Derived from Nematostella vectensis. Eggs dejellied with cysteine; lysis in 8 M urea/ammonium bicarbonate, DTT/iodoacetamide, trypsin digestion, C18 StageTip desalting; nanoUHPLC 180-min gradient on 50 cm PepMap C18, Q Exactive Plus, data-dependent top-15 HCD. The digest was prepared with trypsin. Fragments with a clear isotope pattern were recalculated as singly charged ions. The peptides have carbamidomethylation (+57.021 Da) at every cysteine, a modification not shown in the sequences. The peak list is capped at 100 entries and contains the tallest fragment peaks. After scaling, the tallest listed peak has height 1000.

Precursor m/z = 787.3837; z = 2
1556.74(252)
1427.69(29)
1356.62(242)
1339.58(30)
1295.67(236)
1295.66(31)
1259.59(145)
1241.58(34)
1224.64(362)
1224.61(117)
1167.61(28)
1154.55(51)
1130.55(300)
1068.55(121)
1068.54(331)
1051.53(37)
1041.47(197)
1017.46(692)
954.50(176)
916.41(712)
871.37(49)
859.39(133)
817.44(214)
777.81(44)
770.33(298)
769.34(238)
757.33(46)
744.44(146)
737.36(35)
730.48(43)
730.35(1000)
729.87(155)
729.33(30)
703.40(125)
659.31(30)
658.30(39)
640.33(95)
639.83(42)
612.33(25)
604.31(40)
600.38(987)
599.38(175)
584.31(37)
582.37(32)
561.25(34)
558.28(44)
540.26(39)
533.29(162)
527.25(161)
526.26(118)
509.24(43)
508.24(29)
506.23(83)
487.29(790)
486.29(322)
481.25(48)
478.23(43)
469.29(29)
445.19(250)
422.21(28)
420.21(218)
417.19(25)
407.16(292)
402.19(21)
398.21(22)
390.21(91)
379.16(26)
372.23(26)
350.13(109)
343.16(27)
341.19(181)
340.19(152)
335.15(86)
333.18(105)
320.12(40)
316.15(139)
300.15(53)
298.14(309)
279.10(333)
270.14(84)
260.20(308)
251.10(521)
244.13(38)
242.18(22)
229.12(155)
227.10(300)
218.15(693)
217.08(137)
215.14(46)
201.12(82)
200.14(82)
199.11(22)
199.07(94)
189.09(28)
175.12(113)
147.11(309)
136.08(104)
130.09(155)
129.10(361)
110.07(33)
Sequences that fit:
  DYAGVNHNGILSDAK (firm)
Calculated monoisotopic mass: 1572.7532 Da
Precursor error: -0.2 ppm
Intensity explained: 40%
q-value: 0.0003
Measured neutral mass: 1572.753 Da
Explained peaks:
- imm(H), 110.07
- y1-H2O, 129.10
- y1-NH3, 130.09
- imm(Y), 136.08
- y1, 147.11
- y2-H2O, 200.14
- y2-NH3, 201.12
- y2, 218.15
- a2, 251.10
- b2, 279.10
- y3-NH3, 316.15
- y3, 333.18
- b3, 350.13
- b7++, 379.16
- y4-H2O, 402.19
- b4, 407.16
- y4, 420.21
- internal HNGI, 422.21
- a5, 478.23
- b5, 506.23
- y10-NH3++, 526.26
- y5, 533.29
- y11++, 584.31
- y12-NH3++, 604.31
- y13-NH3++, 639.83
- y7, 703.40
- a7, 729.33
- y14++, 729.87
- b7, 757.33
- y8, 817.44
- b8, 871.37
- y9, 954.50
- b10, 1041.47
- y10-NH3, 1051.53
- y10, 1068.54
- b11, 1154.55
- y11, 1167.61
- y12, 1224.64
- b12, 1241.58
- y13, 1295.67
- b13-NH3, 1339.58
- b13, 1356.62